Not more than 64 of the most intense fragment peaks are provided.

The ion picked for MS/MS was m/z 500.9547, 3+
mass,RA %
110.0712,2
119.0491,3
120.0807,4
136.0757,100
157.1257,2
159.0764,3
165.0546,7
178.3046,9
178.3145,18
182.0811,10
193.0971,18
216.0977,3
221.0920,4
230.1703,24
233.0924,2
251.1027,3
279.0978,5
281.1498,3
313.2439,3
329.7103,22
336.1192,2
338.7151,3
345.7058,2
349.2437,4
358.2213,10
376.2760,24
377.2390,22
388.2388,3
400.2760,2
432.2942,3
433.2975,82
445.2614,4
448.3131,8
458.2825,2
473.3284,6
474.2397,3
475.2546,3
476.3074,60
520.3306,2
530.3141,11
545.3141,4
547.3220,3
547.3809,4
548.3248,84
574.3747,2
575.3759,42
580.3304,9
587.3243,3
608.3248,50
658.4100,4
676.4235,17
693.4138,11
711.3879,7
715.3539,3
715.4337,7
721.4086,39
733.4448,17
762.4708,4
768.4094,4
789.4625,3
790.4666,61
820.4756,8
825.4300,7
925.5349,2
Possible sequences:
1) [TMT6plex]-FVVTGGYDGK[TMT6plex] (firm)
Formula: C64[13C]8H111N13[15N]2O19 | Monoisotopic mass: 1499.8390 Da | Explained intensity: 71% | Backbone bonds with an ion: 9 of 9 | Observed mass: 1499.842 Da
Ion assignments: y1 (376.2760) | y2 (433.2975) | y3 (548.3248) | y4 (711.3879) | y5 (768.4094) | y6 (825.4300) | b1 (377.2390) | b2 (476.3074) | b3 (575.3759) | b4 (676.4235) | b5 (733.4448) | b6 (790.4666) | y3-18 (530.3141) | b4-18 (658.4100) | b5-18 (715.4337) | a1 (349.2437) | a2 (448.3131) | a3 (547.3809) | a6 (762.4708) | internal-TG (159.0764) | internal-GY-28 (193.0971) | internal-TGG (216.0977) | internal-GY (221.0920) | internal-YD-28 (251.1027) | internal-YD (279.0978) | internal-GYD (336.1192) | F immonium (120.0807) | Y immonium (136.0757) | intact tag (230.1703)

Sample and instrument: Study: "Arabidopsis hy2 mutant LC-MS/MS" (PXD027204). The sample comes from Arabidopsis thaliana. Conditions of this sample: strain: Col-4; material: seedlings; genotype: wild type; medium: half-strength Murashige and Skoog, 1% sucrose, agar; fraction: 5. The digest was prepared with trypsin. Run on Orbitrap Fusion Lumos, fragmented with HCD.